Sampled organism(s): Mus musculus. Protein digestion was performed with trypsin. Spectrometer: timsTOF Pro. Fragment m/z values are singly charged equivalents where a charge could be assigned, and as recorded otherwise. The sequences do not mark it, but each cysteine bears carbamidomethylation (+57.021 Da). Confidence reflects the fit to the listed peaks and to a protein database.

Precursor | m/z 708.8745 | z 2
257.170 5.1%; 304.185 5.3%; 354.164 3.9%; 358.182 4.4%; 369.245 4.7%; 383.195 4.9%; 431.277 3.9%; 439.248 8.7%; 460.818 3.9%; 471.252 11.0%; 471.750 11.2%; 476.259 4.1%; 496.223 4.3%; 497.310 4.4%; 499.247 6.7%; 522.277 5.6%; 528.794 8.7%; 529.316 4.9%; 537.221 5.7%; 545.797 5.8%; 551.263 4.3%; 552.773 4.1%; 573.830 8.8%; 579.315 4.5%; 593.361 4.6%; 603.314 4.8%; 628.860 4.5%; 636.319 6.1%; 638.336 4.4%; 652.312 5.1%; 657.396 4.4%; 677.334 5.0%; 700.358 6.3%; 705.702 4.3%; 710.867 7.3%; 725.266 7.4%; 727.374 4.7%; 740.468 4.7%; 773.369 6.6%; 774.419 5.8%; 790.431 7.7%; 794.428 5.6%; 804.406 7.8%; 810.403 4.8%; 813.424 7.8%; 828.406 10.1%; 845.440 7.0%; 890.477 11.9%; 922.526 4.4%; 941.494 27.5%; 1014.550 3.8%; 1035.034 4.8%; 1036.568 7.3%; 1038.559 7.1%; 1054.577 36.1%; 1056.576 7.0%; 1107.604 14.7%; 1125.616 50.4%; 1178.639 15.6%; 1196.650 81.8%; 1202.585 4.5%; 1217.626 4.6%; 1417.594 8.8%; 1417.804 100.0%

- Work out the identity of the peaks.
    439.248 b3-H2O
  471.252 b9++
  471.750 b9++ isotope
  476.259 y5
  700.358 b6
  774.419 y9
  810.403 b8-H2O
  828.406 b8
  941.494 b9
  1036.568 b10-H2O
  1054.577 b10
  1107.604 b11-H2O
  1125.616 b11
  1178.639 b12-H2O
  1196.650 b12

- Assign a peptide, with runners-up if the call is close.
  ELK(hib)DAGAGLLAAAM - 90%

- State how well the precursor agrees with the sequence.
  Error +1.0 ppm vs. calculated m/z 708.8738.

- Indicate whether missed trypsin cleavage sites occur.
  No, none.

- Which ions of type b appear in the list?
  b6, b8, b9, b10, b11 and b12.

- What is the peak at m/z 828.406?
  The ion at m/z 828.406 is b8, corresponding to the first 8 residues (ELKDAGAG), charge 1+.